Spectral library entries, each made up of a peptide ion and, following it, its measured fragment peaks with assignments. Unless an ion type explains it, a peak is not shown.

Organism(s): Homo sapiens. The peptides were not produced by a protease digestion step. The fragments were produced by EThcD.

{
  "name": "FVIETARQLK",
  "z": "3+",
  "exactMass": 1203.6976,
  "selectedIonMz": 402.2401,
  "Mz": [120.08, 219.15, 247.14, 479.79, 506.30, 528.34, 678.38, 700.42, 701.43, 829.47, 834.48, 962.54, 1075.64],
  "relInt": [27, 44, 34, 76, 25, 25, 34, 48, 41, 36, 82, 100, 26],
  "ion": ["immonium F", "a2", "b2", "y8^2", "c4", "z4", "c6", "z6", "z6+1", "z7", "c7", "c8", "c9"]
}
Confidence: 99%

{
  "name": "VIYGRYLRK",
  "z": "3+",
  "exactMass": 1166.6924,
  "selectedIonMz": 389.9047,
  "Mz": [185.16, 213.16, 360.22, 400.28, 470.27, 478.28, 478.78, 519.81, 526.81, 534.82, 606.37, 719.44, 720.45, 769.44, 776.46, 777.47, 882.52, 940.53, 1053.62],
  "relInt": [31, 13, 34, 13, 36, 80, 82, 39, 13, 37, 88, 22, 44, 54, 14, 68, 100, 44, 57],
  "ion": ["a2", "b2", "z5^2", "z3", "z7^2", "y7^2", "y7^2 isotope", "c8^2", "z8^2", "y8^2", "c5", "z5", "z5+1", "c6", "z6", "z6+1", "c7", "z7+1", "z8+1"]
}
Confidence: 99%

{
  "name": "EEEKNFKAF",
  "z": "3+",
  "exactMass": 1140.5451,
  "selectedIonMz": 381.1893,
  "Mz": [120.08, 166.09, 231.10, 241.08, 349.20, 461.73, 496.27, 497.26, 533.25, 610.31, 647.29, 738.41, 794.37, 867.45],
  "relInt": [14, 17, 13, 31, 18, 55, 15, 52, 100, 40, 55, 53, 75, 29],
  "ion": ["immonium F", "y1", "a2", "b2-18", "z3", "c7^2", "z4", "c8^2", "c4", "z5", "c5", "z6", "c6", "z7"]
}
Confidence: 99%